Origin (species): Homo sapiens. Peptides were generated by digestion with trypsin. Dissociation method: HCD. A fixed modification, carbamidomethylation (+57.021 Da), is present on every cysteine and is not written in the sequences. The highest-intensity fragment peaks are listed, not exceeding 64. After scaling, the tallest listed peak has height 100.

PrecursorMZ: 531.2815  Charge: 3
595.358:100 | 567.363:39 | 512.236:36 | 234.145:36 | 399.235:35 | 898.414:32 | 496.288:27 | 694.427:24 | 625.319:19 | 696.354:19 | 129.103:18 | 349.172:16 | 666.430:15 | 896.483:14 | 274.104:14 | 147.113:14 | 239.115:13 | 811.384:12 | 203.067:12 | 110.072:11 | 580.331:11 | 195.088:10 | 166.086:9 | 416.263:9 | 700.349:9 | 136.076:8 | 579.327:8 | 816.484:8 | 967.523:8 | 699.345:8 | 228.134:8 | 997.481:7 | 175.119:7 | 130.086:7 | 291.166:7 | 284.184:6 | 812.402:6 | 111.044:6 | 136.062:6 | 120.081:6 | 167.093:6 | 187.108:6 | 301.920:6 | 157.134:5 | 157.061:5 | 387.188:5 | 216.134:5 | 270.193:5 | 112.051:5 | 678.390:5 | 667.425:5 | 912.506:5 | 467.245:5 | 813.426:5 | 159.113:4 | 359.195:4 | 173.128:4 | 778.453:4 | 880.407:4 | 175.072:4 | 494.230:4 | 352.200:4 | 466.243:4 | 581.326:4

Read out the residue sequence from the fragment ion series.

Precursor at m/z 531.2815 and 3+, hence neutral mass 1590.823 Da.

y ladder, read from the C-terminal end, beginning with water plus a proton (19.018):
y1 147.113: +128.095 = K
y2 234.145: +87.032 = S
y3 349.172: +115.027 = D
y4 512.236: +163.064 = Y
y5 625.319: +113.083 = L/I
y6 696.354: +71.035 = A
y7 811.384: +115.030 = D
y8 898.414: +87.030 = S
y9 997.481: +99.067 = V
Between the last y ion and the whole peptide (MH+): 594.35 = unidentified residues

From the N-terminus, the b series, with one proton (1.007) as its origin:
b2 270.193: +269.186 = a gap that could be L/I + R
b3 399.235: +129.042 = E
b4 496.288: +97.053 = P
b5 595.358: +99.070 = V
b6 694.427: +99.069 = V
b8 896.483: +202.056 = a gap that could be D + S
b9 967.523: +71.040 = A

Putting the steps together: <gap 269.186>EPVVSDALYDSK. This is not a full sequence. Leu and Ile weigh the same, so both are written L.

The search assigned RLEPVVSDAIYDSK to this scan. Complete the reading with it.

269.186: RL, 269.185 by calculation
The peptide's calculated mass is 1590.825 Da.

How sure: firm
Ions assigned: [(129.103, "y1-H2O"), (130.086, "y1-NH3"), (136.076, "immonium Y"), (147.113, "y1"), (159.113, "internal-VS-CO"), (166.086, "y3-H2O^2"), (175.072, "internal-SD-CO"), (187.108, "internal-VS"), (203.067, "internal-SD"), (216.134, "y2-H2O"), (234.145, "y2"), (270.193, "b2"), (274.104, "internal-SDA"), (349.172, "y3"), (387.188, "internal-SDAI"), (399.235, "b3"), (494.230, "y4-H2O"), (496.288, "b4"), (512.236, "y4"), (567.363, "a5"), (595.358, "b5"), (625.319, "y5"), (666.430, "a6"), (694.427, "b6"), (696.354, "y6"), (811.384, "y7"), (880.407, "y8-H2O"), (896.483, "b8"), (898.414, "y8"), (967.523, "b9"), (997.481, "y9")]